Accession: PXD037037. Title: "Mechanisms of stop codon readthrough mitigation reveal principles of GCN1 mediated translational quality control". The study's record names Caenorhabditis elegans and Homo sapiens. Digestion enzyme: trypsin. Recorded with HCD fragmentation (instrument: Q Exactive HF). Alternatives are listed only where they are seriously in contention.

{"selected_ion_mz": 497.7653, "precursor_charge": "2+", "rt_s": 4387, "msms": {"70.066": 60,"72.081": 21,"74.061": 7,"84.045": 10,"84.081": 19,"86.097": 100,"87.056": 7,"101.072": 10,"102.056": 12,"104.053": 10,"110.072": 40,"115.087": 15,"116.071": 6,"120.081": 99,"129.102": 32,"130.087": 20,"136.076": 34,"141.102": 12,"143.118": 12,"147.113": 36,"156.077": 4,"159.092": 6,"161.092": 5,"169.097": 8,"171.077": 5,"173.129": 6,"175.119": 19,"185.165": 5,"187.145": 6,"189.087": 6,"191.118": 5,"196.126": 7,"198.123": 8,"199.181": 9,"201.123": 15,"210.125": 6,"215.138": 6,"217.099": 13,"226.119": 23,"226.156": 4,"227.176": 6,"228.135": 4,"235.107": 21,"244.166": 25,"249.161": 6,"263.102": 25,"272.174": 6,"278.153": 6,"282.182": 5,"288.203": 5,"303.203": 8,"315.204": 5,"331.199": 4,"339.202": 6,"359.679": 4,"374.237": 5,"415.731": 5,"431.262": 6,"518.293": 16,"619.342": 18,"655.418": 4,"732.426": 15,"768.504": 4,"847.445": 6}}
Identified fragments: y1 +K at 147.11 | y3 +GV at 303.20 | y4 +A at 374.24 | y5 +G at 431.26 | y6 +S at 518.29 | y7 +T at 619.34 | y8 +L at 732.43 | y9 +D at 847.45 | b2 +FD at 263.10 | y1-H2O at 129.10 | y1-NH3 at 130.09 | a2 at 235.11 | TS-CO internal at 161.09 | TS-H2O internal at 171.08 | LT-CO internal at 187.15 | TS internal at 189.09 | LT internal at 215.14 | AGV internal at 228.14 | imm(V) at 72.08 | imm(T) at 74.06 | imm(K-NH3) at 84.08 | imm(L/I) at 86.10 | imm(F) at 120.08
Call: FDLTSGAGVK - 99%
Modifications: none | Elemental formula: C44H71N11O15 | Mass error: +2.9 ppm | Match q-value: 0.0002 | Taxon: Caenorhabditis elegans | Observed mass: 993.516 Da